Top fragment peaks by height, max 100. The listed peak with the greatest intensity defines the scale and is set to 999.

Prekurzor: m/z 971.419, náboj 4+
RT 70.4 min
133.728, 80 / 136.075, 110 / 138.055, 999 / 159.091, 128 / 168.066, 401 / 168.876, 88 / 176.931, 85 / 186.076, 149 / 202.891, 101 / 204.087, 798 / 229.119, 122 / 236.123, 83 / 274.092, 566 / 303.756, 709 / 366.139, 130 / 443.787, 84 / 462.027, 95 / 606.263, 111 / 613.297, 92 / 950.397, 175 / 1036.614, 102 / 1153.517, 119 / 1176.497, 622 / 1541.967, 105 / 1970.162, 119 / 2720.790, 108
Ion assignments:
m/z 159.091: imm W
m/z 229.119: b(2)
m/z 606.263: y(5)
m/z 950.397: y(9)
m/z 1176.497: y(11)
Assignment: DLIETC(cam)C(cam)AAGQQWAIDNDEC(cam)LEIPESGAEGDVC(cam)R picked at isotope +1
Reliability: about even
Runners-up: none
Measured neutral mass: 3881.647 Da (M+1 peak)

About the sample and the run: The sample material stems from Equus caballus. Conditions of this sample: material: dental pulp of cheek tooth; extract: guanidine hydrochloride extract. Proteins were digested with trypsin. Source instrument: Q Exactive HF.